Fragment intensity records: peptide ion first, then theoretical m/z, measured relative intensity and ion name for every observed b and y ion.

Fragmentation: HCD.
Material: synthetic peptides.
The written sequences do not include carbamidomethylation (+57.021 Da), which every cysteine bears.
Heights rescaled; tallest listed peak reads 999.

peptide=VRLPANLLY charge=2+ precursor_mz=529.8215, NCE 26
182.081 368 y1
256.177 14 b2
269.179 1 b5²⁺
295.165 346 y2
326.200 137 b6²⁺
382.742 941 b7²⁺
408.249 11 y3
439.285 178 b8²⁺
466.314 1 b4
522.292 2 y4
537.351 28 b5
651.394 413 b6
690.382 11 y6
764.478 999 b7
803.466 9 y7
877.562 290 b8

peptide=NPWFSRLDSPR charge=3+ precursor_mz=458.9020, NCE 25
175.119 13 y1
180.106 2 y3²⁺
212.103 26 b2
237.619 2 y4²⁺
272.172 10 y2
359.204 77 y3
372.212 15 y6²⁺
394.696 4 b6²⁺
398.182 29 b3
415.728 214 y7²⁺
451.238 2 b7²⁺
474.231 29 y4
489.262 999 y8²⁺
508.751 2 b8²⁺
545.251 2 b4
582.301 410 y9²⁺
587.315 8 y5
600.793 2 b10²⁺
630.828 89 y10²⁺
788.384 2 b6

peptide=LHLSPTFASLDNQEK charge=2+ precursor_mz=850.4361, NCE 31
147.113 120 y1
251.150 999 b2
364.234 468 b3
451.266 99 b4
518.257 126 y4
796.435 86 b7
833.400 182 y7
904.437 81 y8
1051.505 83 y9
1249.606 373 y11
1336.638 345 y12
1449.722 344 y13

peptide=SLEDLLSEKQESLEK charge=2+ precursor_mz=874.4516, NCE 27
147.113 215 y1
201.123 259 b2
276.155 220 y2
330.166 88 b3
389.239 91 y3
445.193 399 b4
476.271 233 y4
558.277 378 b5
572.298 15 b10²⁺
595.817 39 y10²⁺
605.314 127 y5
636.820 27 b11²⁺
652.359 317 y11²⁺
671.361 187 b6
680.336 29 b12²⁺
709.872 296 y12²⁺
733.373 199 y6
758.393 55 b7
774.394 492 y13²⁺
801.399 23 b14²⁺
830.936 49 y14²⁺
861.468 317 y7
887.436 52 b8
990.510 210 y8
1015.531 24 b9
1077.542 999 y9
1143.589 62 b10
1190.626 557 y10
1272.632 176 b11
1303.710 114 y11
1359.664 72 b12
1418.737 112 y12
1472.748 88 b13
1547.780 100 y13
1601.791 99 b14

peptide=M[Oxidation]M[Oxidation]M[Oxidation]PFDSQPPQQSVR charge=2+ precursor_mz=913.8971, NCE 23
175.119 50 y1
295.078 81 b2
361.219 76 y3
442.113 160 b3
489.278 64 y4
686.235 36 b5
693.344 15 y12²⁺
714.389 59 y6
766.862 51 y13²⁺
801.262 98 b6
811.442 999 y7
888.294 23 b7
939.501 87 y8
1016.352 421 b8
1026.533 117 y9
1113.405 25 b9
1141.560 59 y10
1385.681 159 y12

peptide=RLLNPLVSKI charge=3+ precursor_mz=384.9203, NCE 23
132.102 29 y1
223.652 11 y4²⁺
249.163 31 b4²⁺
260.197 98 y2
270.192 54 b2
297.690 67 b5²⁺
328.721 189 y6²⁺
347.229 127 y3
383.277 84 b3
446.297 495 y4
497.319 999 b4
559.381 93 y5
656.434 42 y6
707.456 34 b6

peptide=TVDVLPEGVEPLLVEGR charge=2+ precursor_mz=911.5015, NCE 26
201.123 27 b2
232.140 14 y2
316.150 136 b3
361.183 27 y3
415.219 271 b4
460.251 23 y4
528.303 169 b5
573.336 8 y5
647.854 304 y12²⁺
704.396 101 y13²⁺
753.930 6 y14²⁺
754.398 5 b7
783.472 73 y7
811.420 12 b8
910.488 14 b9
912.515 66 y8
1011.583 20 y9
1039.531 9 b10
1068.605 66 y10
1197.647 27 y11
1294.700 999 y12
1362.751 2 b13
1407.784 83 y13
1461.820 6 b14
1506.853 10 y14
1621.880 13 y15

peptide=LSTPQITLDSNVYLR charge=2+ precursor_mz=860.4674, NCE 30
175.119 64 y1
201.123 25 b2
288.203 43 y2
302.171 9 b3
399.224 3 b4
451.266 105 y3
490.264 3 y8²⁺
527.282 54 b5
540.788 4 y9²⁺
550.335 24 y4
597.330 3 y10²⁺
640.366 32 b6
661.359 25 y11²⁺
664.378 37 y5
709.886 999 y12²⁺
741.414 10 b7
751.410 536 y6
760.409 175 y13²⁺
803.925 2 y14²⁺
866.437 227 y7
969.525 5 b9
979.521 188 y8
1080.568 600 y9
1193.652 320 y10
1269.668 3 b12
1321.711 62 y11
1418.764 150 y12
1519.812 8 y13
1606.844 4 y14

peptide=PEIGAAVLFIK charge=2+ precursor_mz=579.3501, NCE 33
147.113 131 y1
227.103 999 b2
260.197 92 y2
340.187 177 b3
397.208 31 b4
407.265 131 y3
466.302 21 y9²⁺
468.245 39 b5
520.349 129 y4
539.282 55 b6
619.418 65 y5
638.351 75 b7
690.455 107 y6
751.435 100 b8
761.492 75 y7
818.513 529 y8
898.503 37 b9
931.598 583 y9
1060.640 206 y10

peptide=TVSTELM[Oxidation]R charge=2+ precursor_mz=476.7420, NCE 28
175.119 41 y1
201.123 374 b2
288.155 28 b3
435.238 57 y3
564.281 127 y4
665.329 121 y5
752.361 999 y6

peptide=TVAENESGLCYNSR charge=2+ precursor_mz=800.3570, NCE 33
201.123 478 b2
272.160 257 b3
376.194 208 y3
539.257 259 y4
699.288 565 y5
869.393 414 y7
956.425 999 y8
1085.468 580 y9
1199.511 591 y10
1399.591 497 y12